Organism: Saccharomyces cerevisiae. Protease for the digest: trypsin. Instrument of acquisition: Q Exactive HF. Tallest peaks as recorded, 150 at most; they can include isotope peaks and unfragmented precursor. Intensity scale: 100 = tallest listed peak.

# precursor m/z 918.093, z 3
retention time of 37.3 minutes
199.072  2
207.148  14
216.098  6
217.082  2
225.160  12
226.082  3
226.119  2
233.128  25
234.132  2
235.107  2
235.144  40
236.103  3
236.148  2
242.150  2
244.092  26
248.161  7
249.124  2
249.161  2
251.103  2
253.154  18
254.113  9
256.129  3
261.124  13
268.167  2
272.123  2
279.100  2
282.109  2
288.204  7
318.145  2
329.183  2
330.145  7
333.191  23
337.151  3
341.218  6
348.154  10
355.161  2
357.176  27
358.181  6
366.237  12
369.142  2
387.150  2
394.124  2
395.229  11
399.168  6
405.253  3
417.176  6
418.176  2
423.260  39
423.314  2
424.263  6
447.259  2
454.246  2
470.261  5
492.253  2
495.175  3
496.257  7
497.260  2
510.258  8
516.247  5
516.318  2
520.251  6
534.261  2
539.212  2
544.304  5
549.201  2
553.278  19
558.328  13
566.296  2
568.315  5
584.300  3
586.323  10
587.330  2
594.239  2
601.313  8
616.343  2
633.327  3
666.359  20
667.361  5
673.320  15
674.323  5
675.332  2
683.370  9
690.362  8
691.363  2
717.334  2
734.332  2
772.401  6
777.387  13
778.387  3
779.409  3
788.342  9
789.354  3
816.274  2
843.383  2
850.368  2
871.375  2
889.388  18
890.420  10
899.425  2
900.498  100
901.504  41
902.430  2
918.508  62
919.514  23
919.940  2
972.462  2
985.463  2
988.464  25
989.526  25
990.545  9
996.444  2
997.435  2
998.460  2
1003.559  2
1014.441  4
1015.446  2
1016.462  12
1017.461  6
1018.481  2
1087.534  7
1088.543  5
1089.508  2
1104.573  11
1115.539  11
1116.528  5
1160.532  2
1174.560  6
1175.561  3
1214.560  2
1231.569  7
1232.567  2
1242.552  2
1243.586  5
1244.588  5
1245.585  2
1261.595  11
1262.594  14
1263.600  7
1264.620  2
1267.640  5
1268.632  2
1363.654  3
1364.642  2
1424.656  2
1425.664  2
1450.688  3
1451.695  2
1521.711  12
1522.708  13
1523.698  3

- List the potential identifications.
  NEIINVGM[Oxidation]DSAAPYSSVVTDYDFTK, 0.99

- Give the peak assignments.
  b3 357.176; b2 244.092; y8 988.464; y7 889.388; y5 673.320; y11 13C 1262.594; y13 13C 1522.708; y13 1521.711; y11 1261.595; y3 395.229; internal PYS 348.154; y6 788.342; b6 683.370; y4 510.258; b12 1231.569; y11 13C2 1263.600; y2 248.161; y9 1087.534; internal PYS-H2O 330.145; internal IIN 341.218; a2 216.098; b3 13C 358.181; y10 1174.560; y9 13C 1088.543; y5 13C 674.323; b4 470.261; y11-NH3 1244.588; y11-H2O 1243.586; b5 584.300; y13 13C2 1523.698; internal TDYD 495.175; internal PYSSVV 633.327; b2-H2O 226.082; y10 13C 1175.561; y12 1424.656; y2 13C 249.161; a3 329.183; b12 13C 1232.567; y4-H2O 492.253; internal DYD 394.124; y12 13C 1425.664; b11 1160.532; b13-CH4SO 1264.620; b5-H2O 566.296; y7-H2O 871.375; internal NVGM[Oxidation] 418.176; y5 13C2 675.332; y11-NH3 13C 1245.585

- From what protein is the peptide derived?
  Myosin tail region-interacting protein MTI1 (BBC1, P47068), residues 1092 to 1116.

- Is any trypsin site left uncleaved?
  None were missed.

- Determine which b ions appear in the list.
  b2, b3, b4, b5, b6, b11 and b12.

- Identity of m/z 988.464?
  m/z 988.464 is identified as y8, representing the last 8 residues (VTDYDFTK), charge 1+.